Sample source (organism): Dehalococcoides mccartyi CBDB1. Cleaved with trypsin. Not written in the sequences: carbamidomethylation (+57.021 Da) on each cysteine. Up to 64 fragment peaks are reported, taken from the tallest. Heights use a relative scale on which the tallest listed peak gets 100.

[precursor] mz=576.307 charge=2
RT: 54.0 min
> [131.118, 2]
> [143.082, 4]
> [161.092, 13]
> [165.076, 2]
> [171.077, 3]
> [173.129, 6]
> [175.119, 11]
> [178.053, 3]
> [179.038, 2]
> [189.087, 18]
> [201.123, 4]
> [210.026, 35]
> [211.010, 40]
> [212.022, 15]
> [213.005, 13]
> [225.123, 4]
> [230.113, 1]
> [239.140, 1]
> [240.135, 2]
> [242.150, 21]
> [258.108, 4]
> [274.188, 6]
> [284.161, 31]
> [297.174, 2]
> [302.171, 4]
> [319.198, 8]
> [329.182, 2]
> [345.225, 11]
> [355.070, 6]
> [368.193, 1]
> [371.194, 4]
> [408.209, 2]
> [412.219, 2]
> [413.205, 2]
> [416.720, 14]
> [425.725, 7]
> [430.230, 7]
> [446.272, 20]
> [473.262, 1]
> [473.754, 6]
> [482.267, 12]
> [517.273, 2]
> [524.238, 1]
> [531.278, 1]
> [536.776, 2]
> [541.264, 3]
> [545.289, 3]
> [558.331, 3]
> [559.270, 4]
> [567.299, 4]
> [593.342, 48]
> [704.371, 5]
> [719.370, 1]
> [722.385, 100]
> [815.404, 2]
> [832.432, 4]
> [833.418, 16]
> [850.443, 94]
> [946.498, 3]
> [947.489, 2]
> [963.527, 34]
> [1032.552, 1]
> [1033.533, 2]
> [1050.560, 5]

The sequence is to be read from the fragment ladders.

The neutral mass is 1150.599 Da for the 2+ precursor at m/z 576.307.

y ladder, read from the C-terminal end, beginning with water plus a proton (19.018):
y1 175.119: +156.101 = R
y2 274.188: +99.069 = V
y3 345.225: +71.037 = A
y4 446.272: +101.047 = T
y5 593.342: +147.070 = F
y6 722.385: +129.043 = E
y7 850.443: +128.058 = Q
y8 963.527: +113.084 = L/I
y9 1050.560: +87.033 = S
Intact peptide (MH+) less the final y ion: 101.05 = T

The b ions, taken from the N-terminus, build up from a proton (1.007):
b2 189.087: +188.080 = a gap consistent with G + M, or S + T
b3 302.171: +113.084 = L/I
b4 430.230: +128.059 = Q
b5 559.270: +129.040 = E

The assignment is TSLQEFTAVR, and calculation gives its mass as 1150.598 Da. The masses do not tell L from I, so that choice is not read from the ladders.

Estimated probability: 0.99
Interpreted peaks:
161.09  a2
171.08  b2-H2O
173.13  int SL-CO
175.12  y1
189.09  b2
201.12  int SL
230.11  int QE-CO
242.15  int LQ
258.11  int QE
274.19  y2
284.16  b3-H2O
297.17  y5²⁺
302.17  b3
329.18  int SLQ
345.23  y3
371.19  int LQE
412.22  b4-H2O
413.21  b4-NH3
416.72  y7-H2O²⁺
425.73  y7²⁺
430.23  b4
446.27  y4
473.26  y8-H2O²⁺
473.75  y8-NH3²⁺
482.27  y8²⁺
517.27  y9-NH3²⁺
531.28  a5
541.26  b5-H2O
559.27  b5
567.30  parent-H2O²⁺
593.34  y5
704.37  y6-H2O
722.39  y6
832.43  y7-H2O
833.42  y7-NH3
850.44  y7
946.50  y8-NH3
963.53  y8
1032.55  y9-H2O
1033.53  y9-NH3
1050.56  y9